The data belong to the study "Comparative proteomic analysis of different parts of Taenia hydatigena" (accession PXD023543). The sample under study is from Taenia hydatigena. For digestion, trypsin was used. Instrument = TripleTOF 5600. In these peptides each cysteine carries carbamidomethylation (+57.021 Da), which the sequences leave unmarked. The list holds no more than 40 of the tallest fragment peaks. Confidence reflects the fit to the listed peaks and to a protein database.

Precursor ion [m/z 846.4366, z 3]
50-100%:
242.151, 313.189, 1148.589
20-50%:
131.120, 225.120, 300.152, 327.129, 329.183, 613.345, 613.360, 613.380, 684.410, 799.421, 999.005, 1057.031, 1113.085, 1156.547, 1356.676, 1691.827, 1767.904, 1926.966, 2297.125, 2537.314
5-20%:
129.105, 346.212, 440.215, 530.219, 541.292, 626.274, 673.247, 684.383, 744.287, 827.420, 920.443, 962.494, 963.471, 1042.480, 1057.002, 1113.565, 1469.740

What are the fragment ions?
m/z 242.151: b2
m/z 313.189: b3
m/z 1148.589: y23++
m/z 1356.676: y13
m/z 613.360: y6
m/z 2537.314: precursor
m/z 684.410: y7
m/z 225.120: b2-NH3
m/z 999.005: y20++
m/z 329.183: y3-NH3
m/z 799.421: y8
m/z 1113.085: y22++
m/z 1767.904: y17
m/z 962.494: y9
m/z 541.292: b5
m/z 827.420: y16++
m/z 346.212: y3
m/z 963.471: y19++
m/z 1469.740: y14

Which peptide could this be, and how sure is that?
IQALDASANALLAEGHYDAPGIQAK
Estimated confidence: 99%

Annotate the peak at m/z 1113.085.
Identity of m/z 1113.085: y22++ - the last 22 residues (LDASANALLAEGHYDAPGIQAK), charge 2+.

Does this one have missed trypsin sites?
Missed sites: 0.